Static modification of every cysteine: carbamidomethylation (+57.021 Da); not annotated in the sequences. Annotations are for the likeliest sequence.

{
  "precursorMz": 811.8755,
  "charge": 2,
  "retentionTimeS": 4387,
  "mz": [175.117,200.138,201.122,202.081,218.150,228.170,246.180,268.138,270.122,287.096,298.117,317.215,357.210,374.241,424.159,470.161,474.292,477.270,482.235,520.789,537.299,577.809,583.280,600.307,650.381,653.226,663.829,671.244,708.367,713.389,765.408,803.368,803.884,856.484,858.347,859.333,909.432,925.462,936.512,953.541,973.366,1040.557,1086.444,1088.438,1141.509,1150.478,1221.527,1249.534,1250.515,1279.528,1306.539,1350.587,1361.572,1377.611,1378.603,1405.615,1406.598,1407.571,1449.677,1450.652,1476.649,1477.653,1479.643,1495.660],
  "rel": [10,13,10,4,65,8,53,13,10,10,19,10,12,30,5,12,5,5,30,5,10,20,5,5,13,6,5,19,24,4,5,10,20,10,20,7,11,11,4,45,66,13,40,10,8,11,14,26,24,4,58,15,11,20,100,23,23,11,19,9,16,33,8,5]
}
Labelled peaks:
- 200.138: y2-H2O
- 201.122: y2-NH3
- 218.150: y2
- 268.138: b2
- 317.215: y3
- 357.210: y4-NH3
- 374.241: y4
- 482.235: b4
- 537.299: y5
- 583.280: b5
- 650.381: y6
- 765.408: y7
- 803.368: prec-NH3^2
- 858.347: b7
- 973.366: b8
- 1086.444: b9
- 1141.509: y10
- 1249.534: b10
- 1306.539: b11
- 1377.611: a12
- 1405.615: b12
- 1476.649: b13
Rank 1: [Gln->pyro-Glu]-QRVDTCDDLYGVAK
Estimated confidence: secure
Molecular formula: C68H107N19O25S; Theoretical neutral mass: 1621.7406 Da; Mass error: -2.6 ppm; Bonds covered: 10 of 13; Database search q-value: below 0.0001; Observed mass: 1621.736 Da; Stretches of unproven order: Q1-R2, V3-D4, C6-D7

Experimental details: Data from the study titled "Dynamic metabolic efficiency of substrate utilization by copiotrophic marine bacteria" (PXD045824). The study's record names Alteromonas macleodii and Ruegeria pomeroyi DSS-3. Sample conditions: strain: DSS-3; material: cells; medium: acetate. Proteins were digested with trypsin. Acquisition instrument: Orbitrap Fusion.